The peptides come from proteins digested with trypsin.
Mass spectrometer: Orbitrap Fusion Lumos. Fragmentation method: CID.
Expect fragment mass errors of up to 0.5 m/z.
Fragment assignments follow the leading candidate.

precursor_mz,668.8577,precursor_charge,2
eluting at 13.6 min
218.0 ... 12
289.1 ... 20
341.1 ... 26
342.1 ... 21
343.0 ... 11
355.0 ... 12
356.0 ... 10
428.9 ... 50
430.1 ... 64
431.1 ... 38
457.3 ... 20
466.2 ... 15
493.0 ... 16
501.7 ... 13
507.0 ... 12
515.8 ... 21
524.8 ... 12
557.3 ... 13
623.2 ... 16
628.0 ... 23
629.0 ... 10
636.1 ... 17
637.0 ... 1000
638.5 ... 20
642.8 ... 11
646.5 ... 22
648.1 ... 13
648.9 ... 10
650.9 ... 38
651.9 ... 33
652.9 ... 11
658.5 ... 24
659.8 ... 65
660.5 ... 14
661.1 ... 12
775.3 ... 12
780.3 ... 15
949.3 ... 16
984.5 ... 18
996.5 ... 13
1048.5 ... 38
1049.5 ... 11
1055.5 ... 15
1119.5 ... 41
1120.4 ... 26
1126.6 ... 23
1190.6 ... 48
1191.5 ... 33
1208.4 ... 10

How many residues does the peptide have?
Residues: 13.

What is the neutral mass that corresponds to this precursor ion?
Using (m/z − 1.00728) × 2, the mass is 1335.701 Da.

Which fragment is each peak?
289.1 -> y3 +AAK, 341.1 -> b3 +ALR, 775.3 -> b7, 1048.5 -> b10 +SSV, 1119.5 -> b11 +A, 1190.6 -> b12 +A, 659.8 -> parent-H2O 2+, 1049.5 -> b10 isotope, 1120.4 -> b11 isotope, 1191.5 -> b12 isotope

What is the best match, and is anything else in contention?
#1 ALRSEAM(ox)SSVAAK	high, 90%

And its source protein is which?
NMDA receptor synaptonuclear signaling and neuronal migration factor (NSMF, Q6X4W1), residues 10 to 22.

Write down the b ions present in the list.
b3, b7, b10, b11 and b12.